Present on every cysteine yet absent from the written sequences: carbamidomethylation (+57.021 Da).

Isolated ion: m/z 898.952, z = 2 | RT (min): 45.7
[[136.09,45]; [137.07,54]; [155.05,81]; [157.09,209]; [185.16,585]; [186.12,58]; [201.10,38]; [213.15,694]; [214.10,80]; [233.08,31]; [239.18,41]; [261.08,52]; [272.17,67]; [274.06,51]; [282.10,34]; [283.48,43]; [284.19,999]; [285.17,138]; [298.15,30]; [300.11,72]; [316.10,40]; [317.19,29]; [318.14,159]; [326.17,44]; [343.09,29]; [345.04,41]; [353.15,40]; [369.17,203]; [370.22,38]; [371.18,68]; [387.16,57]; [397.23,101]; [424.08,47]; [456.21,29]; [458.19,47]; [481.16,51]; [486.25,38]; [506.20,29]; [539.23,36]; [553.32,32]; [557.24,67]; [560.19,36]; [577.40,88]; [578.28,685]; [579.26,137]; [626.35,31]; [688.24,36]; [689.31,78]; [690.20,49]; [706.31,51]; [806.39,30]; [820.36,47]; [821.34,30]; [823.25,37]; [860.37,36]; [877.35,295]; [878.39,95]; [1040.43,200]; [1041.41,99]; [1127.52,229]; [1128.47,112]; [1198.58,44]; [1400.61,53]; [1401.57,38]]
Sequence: LVAISDASYGNQPYYK(+8) (prob. 50%); or IVAISDASYGNQPYYK(+8) (prob. 50%)
These differ only by I and L, which have the same mass.
Precursor neutral mass: 1795.889 Da
Marked peaks under the best match: 136.09 immonium Y, 137.07 y1-H2O, 155.05 y1, 185.16 a2, 213.15 b2, 284.19 b3, 300.11 y2-H2O, 318.14 y2, 369.17 a4, 397.23 b4, 456.21 a5, 481.16 y3, 560.19 y4-H2O, 578.28 y4, 579.26 y4 13C, 688.24 y5-H2O, 689.31 y5-NH3, 706.31 y5, 820.36 y6, 821.34 y6 13C, 860.37 y7-NH3, 877.35 y7, 878.39 y7 13C, 1040.43 y8, 1041.41 y8 13C, 1127.52 y9, 1128.47 y9 13C, 1198.58 y10, 1400.61 y12, 1401.57 y12 13C

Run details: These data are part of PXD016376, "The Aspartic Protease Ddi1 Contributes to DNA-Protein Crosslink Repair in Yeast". Material from Saccharomyces cerevisiae was analysed. Sample details: material: chromatin fraction. The digesting enzyme was trypsin. For these measurements the instrument was Orbitrap Fusion and fragmentation was done by HCD. Fragment m/z values are accurate only to about 0.5.